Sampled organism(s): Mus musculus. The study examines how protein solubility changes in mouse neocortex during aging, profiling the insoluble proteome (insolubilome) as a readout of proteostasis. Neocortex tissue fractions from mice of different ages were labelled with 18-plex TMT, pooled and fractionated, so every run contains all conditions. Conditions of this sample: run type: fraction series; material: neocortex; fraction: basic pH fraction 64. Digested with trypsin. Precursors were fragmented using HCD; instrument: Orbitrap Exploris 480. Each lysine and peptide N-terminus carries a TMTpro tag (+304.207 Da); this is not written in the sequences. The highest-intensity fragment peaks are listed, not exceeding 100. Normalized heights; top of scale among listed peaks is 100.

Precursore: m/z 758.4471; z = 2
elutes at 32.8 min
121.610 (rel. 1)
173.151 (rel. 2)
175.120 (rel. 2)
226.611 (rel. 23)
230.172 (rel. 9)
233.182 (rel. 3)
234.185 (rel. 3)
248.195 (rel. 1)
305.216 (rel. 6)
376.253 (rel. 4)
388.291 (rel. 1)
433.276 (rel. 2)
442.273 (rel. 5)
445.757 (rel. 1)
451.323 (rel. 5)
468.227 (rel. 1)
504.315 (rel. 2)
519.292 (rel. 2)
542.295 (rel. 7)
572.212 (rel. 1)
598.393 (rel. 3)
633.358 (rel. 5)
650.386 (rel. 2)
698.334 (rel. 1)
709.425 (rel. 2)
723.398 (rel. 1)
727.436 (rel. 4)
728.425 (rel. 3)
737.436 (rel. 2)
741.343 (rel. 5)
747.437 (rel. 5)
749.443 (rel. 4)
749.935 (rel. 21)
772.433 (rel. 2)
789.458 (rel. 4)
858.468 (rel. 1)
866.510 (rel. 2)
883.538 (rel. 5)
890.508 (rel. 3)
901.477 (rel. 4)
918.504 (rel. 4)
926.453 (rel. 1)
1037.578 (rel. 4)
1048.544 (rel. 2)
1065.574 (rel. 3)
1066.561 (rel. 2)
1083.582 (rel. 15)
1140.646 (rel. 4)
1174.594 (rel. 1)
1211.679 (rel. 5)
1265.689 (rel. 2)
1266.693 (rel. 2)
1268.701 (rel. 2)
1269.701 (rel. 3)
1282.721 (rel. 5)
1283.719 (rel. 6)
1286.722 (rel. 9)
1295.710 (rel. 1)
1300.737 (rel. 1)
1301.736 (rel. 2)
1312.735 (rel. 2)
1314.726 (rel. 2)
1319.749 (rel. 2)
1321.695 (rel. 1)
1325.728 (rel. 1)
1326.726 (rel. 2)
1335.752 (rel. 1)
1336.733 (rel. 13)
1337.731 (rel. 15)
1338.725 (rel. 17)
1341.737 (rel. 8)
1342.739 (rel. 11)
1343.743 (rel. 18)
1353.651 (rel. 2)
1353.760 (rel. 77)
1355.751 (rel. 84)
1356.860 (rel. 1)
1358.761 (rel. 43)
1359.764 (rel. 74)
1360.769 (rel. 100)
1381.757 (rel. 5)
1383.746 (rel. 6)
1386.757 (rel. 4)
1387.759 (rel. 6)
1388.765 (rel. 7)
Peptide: AGAEREFK
Certainty: very likely
Modified residues: only the fixed ones
Calculated monoisotopic mass: 1514.8702 Da
Precursor error: +6.2 ppm
Explained intensity: 13%
Bonds covered: 7 of 7
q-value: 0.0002
Protein: ADP/ATP translocase 2 (Slc25a5, P51881)
Species: Mus musculus
Precursor neutral mass: 1514.880 Da
Identified fragments:
mz,ion
749.94,precursor-NH3^2
305.22,tag ion
633.36,b4
451.32,y1
883.54,y4
442.27,y4^2
376.25,b1
1037.58,a7
727.44,y3
789.46,b5
918.50,b6
1140.65,y7
901.48,b6-NH3
749.44,precursor-H2O^2
598.39,y2
1065.57,b7
890.51,a6
504.32,b3
709.43,y3-H2O
866.51,y4-NH3
772.43,b5-NH3
1048.54,b7-NH3
433.28,b2